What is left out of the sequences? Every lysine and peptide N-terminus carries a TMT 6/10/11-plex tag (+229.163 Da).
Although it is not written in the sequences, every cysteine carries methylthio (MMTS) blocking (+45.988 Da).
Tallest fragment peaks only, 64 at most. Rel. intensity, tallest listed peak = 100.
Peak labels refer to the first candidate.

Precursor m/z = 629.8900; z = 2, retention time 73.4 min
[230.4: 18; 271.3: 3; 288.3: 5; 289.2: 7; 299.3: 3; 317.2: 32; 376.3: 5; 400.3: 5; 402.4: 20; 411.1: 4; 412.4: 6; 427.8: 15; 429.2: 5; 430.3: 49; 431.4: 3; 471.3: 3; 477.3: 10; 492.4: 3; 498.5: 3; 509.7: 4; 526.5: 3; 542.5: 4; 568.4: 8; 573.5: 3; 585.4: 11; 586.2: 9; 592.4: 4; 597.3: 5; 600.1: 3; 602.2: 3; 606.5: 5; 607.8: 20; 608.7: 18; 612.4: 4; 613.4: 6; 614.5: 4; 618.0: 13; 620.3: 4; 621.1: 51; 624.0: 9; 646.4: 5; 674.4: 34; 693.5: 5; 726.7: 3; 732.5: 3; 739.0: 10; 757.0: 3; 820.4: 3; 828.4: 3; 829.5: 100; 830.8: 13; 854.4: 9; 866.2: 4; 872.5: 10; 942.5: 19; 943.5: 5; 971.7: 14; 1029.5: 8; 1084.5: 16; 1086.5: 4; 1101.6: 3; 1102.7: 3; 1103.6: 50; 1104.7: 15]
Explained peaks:
y2 +LR 288.3
y5 +PTV 585.4
y6 +F 732.5
y7 +P 829.5
y8 +L 942.5
b1 +S 317.2
b2 +L 430.3
b4 +PF 674.4
b6 +PT 872.5
b7 +V 971.7
b8 +L 1084.5
y4-NH3 471.3
y5-NH3 568.4
b2-H2O 412.4
b6-H2O 854.4
a1 289.2
a2 402.4
a4 646.4
precursor-H2O²⁺ 621.1
b2 iso1 431.4
y8 iso1 943.5
Assignment: SLPFPTVLR (99%)
Mass error: +0.5 ppm; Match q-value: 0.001; Taxon: Homo sapiens

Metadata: Taxonomy: Homo sapiens. Conditions of this sample: material: decellularised tumour scaffold; clinical group: myxoid liposarcoma. Digestion was done with trypsin. Fragmentation by CID; spectra measured on Orbitrap Fusion. The fragment scans are low resolution (about ±0.5 m/z).